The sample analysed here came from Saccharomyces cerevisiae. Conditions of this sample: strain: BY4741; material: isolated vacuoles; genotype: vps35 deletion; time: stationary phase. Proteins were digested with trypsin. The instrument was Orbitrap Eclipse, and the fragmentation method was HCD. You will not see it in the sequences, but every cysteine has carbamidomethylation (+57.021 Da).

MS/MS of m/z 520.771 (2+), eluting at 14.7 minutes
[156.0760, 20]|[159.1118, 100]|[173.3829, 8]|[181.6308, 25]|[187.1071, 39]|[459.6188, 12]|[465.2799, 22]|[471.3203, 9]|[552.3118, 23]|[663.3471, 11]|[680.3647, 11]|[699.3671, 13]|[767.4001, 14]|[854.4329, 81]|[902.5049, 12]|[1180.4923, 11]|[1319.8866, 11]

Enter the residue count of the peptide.
The peptide has 10 residues.

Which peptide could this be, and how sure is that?
SVSSQSPIVH
P(correct): 0.99

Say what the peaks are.
156.08,y1
159.11,a2
187.11,b2
465.28,y4
552.31,y5
663.35,y6-NH3
680.36,y6
767.40,y7
854.43,y8

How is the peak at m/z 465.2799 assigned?
Ion y4 is the peak at m/z 465.2799: the last 4 residues (PIVH), charge 1+.

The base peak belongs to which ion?
At m/z 159.1118: a2, corresponding to the first 2 residues (SV), charge 1+, minus CO.

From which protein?
Low affinity vacuolar monovalent cation/H(+) antiporter (VNX1, P42839), residues 73 to 82.